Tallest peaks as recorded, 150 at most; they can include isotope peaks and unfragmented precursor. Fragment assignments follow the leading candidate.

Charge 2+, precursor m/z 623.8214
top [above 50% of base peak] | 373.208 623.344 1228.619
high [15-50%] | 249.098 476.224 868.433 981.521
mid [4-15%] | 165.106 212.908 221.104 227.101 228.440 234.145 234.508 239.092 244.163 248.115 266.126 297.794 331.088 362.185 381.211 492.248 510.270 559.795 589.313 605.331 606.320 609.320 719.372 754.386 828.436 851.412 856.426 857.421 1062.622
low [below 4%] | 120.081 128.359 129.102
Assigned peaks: 129.102 (y1-H2O+), 227.101 (int PE), 248.115 (b2-H2O+), 249.098 (b2-NH3+), 266.126 (b2+), 362.185 (b3-NH3+), 373.208 (y3+), 476.224 (b4-NH3+), 492.248 (y4-H2O+), 510.270 (y4+), 559.795 (y9++), 589.313 (b5-NH3+), 719.372 (b6-H2O+), 754.386 (y6+), 851.412 (y7-NH3+), 856.426 (b7-H2O+), 857.421 (b7-NH3+), 868.433 (y7+), 981.521 (y8+)
First choice: QHLNIMHPEK
Confidence: 0.99
Modifications: none
Chemical formula: C54H87N17O15S
Error: -0.5 ppm
Intensity explained: 48%
Measured neutral mass: 1245.628 Da
Stretches of unproven order: I5-M6, P8-K10

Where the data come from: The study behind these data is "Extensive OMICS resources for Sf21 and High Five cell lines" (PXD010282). The study's record names Spodoptera frugiperda and Trichoplusia ni. Proteolysis was carried out with trypsin. The peak lists were processed by MaxQuant, which moves fragments of known charge to their 1+ m/z.